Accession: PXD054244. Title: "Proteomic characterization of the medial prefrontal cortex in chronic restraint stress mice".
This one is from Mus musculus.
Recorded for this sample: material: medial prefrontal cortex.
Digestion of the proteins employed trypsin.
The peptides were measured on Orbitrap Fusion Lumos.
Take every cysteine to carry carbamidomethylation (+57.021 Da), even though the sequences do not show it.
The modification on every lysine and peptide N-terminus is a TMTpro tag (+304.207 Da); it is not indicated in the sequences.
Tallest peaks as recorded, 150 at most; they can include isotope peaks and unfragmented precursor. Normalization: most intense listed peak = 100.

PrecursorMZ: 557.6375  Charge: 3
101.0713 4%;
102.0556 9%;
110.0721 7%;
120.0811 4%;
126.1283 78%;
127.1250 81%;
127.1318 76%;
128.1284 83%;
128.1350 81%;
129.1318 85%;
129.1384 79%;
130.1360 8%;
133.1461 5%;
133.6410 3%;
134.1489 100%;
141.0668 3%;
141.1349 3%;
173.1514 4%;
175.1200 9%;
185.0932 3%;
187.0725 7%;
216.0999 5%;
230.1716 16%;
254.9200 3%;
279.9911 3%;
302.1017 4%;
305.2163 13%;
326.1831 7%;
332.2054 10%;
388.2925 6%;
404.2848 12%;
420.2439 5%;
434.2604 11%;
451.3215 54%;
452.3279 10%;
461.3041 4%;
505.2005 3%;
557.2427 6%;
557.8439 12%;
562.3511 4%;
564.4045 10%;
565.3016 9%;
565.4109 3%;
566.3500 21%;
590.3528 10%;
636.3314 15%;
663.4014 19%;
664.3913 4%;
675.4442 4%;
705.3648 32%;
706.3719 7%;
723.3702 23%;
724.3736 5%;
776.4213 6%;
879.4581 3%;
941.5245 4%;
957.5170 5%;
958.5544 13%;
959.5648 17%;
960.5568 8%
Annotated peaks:
- 451.3215: y1+ +K
- 566.3500: y2+ +D
- 663.4014: y3+ +P
- 332.2054: y3++
- 434.2604: b1+ +E
- 565.3016: b2+ +M
- 636.3314: b3+ +A
- 723.3702: b4+ +S
- 879.4581: b6+ +VG
- 705.3648: b4-H2O+
- 187.0725: internal-GE
- 102.0556: E immonium
- 305.2163: tag ion
- 126.1283: tag reporter
- 127.1250: tag reporter
- 127.1318: tag reporter
- 128.1284: tag reporter
- 128.1350: tag reporter
- 129.1318: tag reporter
- 129.1384: tag reporter
- 130.1360: tag reporter
- 133.1461: tag reporter
- 134.1489: tag reporter
- 452.3279: y1+ M+1
- 706.3719: b4-H2O+ M+1
- 724.3736: b4+ M+1
Likeliest peptide: EMASVGEPDK
Chance of being right: 99%
Modified residues: only the fixed ones; Monoisotopic mass: 1669.8842 Da; Error: +3.9 ppm; Matched intensity: 81%; Bond coverage: 8 of 9; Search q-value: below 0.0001; Protein match: [F-actin]-monooxygenase MICAL3 (Mical3, Q8CJ19); Species: Mus musculus; Order not shown by the fragments: V5-G6